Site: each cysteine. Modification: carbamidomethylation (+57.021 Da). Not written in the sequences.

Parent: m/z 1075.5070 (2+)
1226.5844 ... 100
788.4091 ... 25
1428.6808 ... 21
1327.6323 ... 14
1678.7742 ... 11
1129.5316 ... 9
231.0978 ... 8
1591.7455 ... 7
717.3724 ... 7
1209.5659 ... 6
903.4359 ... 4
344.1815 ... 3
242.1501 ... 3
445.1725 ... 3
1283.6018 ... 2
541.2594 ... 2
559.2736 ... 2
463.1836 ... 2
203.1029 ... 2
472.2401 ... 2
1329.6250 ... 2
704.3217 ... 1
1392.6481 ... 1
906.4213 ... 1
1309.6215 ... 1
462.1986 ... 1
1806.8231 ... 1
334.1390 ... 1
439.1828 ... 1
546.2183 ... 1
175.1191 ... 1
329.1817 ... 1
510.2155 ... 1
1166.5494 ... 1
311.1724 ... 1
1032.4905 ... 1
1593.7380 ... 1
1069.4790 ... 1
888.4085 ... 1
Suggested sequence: TEIQSYTTPPEDAPSGMVAR
Est. probability: 0.99
Modified residues: none; Calculated monoisotopic mass: 2148.9997 Da; Precursor mass error: -0.1 ppm; Matched intensity: 92%; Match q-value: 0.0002; Neutral mass: 2148.999 Da; Stretches of unproven order: T1-E2, P10-E11, P14-A19
Explained peaks:
1226.5844 ... 100 "y12"
788.4091 ... 25 "y8"
1428.6808 ... 21 "y14"
1327.6323 ... 14 "y13"
1678.7742 ... 11 "y16"
1129.5316 ... 9 "y11"
231.0978 ... 8 "b2"
1591.7455 ... 7 "y15"
717.3724 ... 7 "y7"
1209.5659 ... 6 "y12-NH3"
903.4359 ... 4 "y9"
344.1815 ... 3 "b3"
242.1501 ... 3 "int. IQ"
445.1725 ... 3 "?"
1283.6018 ... 2 "?"
541.2594 ... 2 "b5-H2O"
559.2736 ... 2 "b5"
463.1836 ... 2 "?"
203.1029 ... 2 "a2"
472.2401 ... 2 "b4"
1329.6250 ... 2 "?"
704.3217 ... 1 "b6-H2O"
1392.6481 ... 1 "?"
906.4213 ... 1 "b8-H2O"
1309.6215 ... 1 "y13-H2O"
462.1986 ... 1 "?"
1806.8231 ... 1 "y17"
334.1390 ... 1 "?"
439.1828 ... 1 "int. PPED"
546.2183 ... 1 "?"
175.1191 ... 1 "y1"
329.1817 ... 1 "int. IQS"
510.2155 ... 1 "?"
1166.5494 ... 1 "?"
311.1724 ... 1 "int. IQS-H2O"
1032.4905 ... 1 "?"
1593.7380 ... 1 "?"
1069.4790 ... 1 "?"
888.4085 ... 1 "?"

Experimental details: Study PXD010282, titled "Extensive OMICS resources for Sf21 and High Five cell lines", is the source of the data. Species listed for the study: Spodoptera frugiperda and Trichoplusia ni. The sample: strain: High Five; material: cells; extract: tryptic peptides, high pH reversed-phase prefractionated; method: MaxQuant Andromeda peak list, HCD FTMS. Peptides were produced with trypsin as the protease. Fragments with a clear isotope pattern were recalculated as singly charged ions.